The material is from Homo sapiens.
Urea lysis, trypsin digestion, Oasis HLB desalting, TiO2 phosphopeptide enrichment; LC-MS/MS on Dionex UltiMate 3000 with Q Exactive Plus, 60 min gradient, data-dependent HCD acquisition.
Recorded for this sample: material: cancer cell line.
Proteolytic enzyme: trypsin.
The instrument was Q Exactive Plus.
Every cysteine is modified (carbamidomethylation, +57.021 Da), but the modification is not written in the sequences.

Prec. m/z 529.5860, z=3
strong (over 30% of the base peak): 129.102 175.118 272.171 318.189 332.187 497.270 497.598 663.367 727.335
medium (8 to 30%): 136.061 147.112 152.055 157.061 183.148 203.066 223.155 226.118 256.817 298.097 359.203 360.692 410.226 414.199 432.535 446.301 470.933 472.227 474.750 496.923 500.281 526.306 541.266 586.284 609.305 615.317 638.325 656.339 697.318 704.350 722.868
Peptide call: RIQQHVGEEAS[Phospho]PR (confident, 99%)
Modified residues: phosphorylation on S11
Elemental formula: C62H104N23O24P
Theoretical neutral mass: 1585.7362 Da
Mass error: -0.0 ppm
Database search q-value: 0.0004
Observed mass: 1585.736 Da
Stretches of unproven order: R1-Q4, V6-G7, E9-S11
Ions assigned: 175.12 [y1], 272.17 [y2], 332.19 [b5(2+)], 410.23 [b7(2+)], 474.75 [b8(2+)], 496.92 [prec-98(3+)], 526.31 [b4], 541.27 [y5-98], 609.31 [b11-98(2+)], 663.37 [b5], 727.34 [y7-98]